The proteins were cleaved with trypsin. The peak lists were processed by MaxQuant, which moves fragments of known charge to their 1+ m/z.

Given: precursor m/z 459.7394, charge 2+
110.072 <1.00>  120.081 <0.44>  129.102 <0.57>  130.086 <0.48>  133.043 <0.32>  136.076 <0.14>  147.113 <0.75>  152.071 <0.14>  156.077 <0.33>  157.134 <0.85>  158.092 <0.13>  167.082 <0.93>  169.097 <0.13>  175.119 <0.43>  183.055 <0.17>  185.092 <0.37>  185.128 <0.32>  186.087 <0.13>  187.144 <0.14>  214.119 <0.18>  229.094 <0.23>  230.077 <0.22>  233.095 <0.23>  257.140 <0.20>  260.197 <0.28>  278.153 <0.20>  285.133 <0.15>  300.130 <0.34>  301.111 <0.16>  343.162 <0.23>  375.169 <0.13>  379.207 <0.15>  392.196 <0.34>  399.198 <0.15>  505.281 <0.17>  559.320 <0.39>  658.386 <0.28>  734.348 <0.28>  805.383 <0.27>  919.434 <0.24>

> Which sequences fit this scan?
LANDINMK
Estimated confidence: near certain

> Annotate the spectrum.
129.102 is y1-H2O, 130.086 is y1-NH3, 147.113 is y1, 157.134 is a2, 185.128 is b2, 278.153 is y2, 301.111 is internal-AND, 343.162 is internal-NDI, 375.169 is y3-NH3, 392.196 is y3, 505.281 is y4, 734.348 is y6, 805.383 is y7

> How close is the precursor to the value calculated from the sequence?
With a calculated m/z of 459.7393, the error comes to +0.2 ppm.